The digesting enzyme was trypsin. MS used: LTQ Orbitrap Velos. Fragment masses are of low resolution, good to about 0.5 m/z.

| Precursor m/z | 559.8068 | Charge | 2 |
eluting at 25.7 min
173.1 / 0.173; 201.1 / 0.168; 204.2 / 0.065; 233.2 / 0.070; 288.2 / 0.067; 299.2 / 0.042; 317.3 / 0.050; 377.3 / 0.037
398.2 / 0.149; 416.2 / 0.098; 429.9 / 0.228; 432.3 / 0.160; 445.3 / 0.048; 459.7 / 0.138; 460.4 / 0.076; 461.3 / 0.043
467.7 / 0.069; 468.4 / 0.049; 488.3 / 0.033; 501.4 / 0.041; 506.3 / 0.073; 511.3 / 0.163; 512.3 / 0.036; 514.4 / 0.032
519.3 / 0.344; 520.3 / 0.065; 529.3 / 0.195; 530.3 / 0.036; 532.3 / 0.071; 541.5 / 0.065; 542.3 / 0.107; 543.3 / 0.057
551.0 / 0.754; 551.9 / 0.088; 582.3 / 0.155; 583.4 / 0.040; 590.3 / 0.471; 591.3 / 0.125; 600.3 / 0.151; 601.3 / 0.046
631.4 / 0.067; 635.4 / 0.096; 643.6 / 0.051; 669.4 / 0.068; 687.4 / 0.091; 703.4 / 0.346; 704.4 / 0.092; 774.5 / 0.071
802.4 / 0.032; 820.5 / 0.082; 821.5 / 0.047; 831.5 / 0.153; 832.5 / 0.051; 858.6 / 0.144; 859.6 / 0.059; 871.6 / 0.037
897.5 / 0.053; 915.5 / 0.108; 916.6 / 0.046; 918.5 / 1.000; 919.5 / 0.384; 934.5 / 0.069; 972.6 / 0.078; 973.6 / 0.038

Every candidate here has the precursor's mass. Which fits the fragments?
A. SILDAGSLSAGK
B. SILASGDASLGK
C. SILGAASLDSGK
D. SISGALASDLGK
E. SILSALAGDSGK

D
Counting the matched b and y ions gives 6 for A, 10 for B, 8 for C, 19 for D and 6 for E.

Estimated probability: 0.99
Marked peaks: 173.1 a2, 201.1 b2, 204.2 y2, 288.2 b3, 299.2 y3-H2O, 317.3 y3, 398.2 b5-H2O, 416.2 b5, 432.3 y4, 459.7 y10(2+), 511.3 b6-H2O, 512.3 b6-H2O 13C, 519.3 y5, 520.3 y5 13C, 529.3 b6, 530.3 b6 13C, 551.0 p-H2O(2+), 582.3 b7-H2O, 583.4 b7-H2O 13C, 590.3 y6, 591.3 y6 13C, 600.3 b7, 601.3 b7 13C, 669.4 b8-H2O, 687.4 b8, 703.4 y7, 704.4 y7 13C, 774.5 y8, 802.4 b9, 831.5 y9, 832.5 y9 13C, 897.5 b10-H2O, 915.5 b10, 916.6 b10 13C, 918.5 y10, 919.5 y10 13C, 972.6 b11, 973.6 b11 13C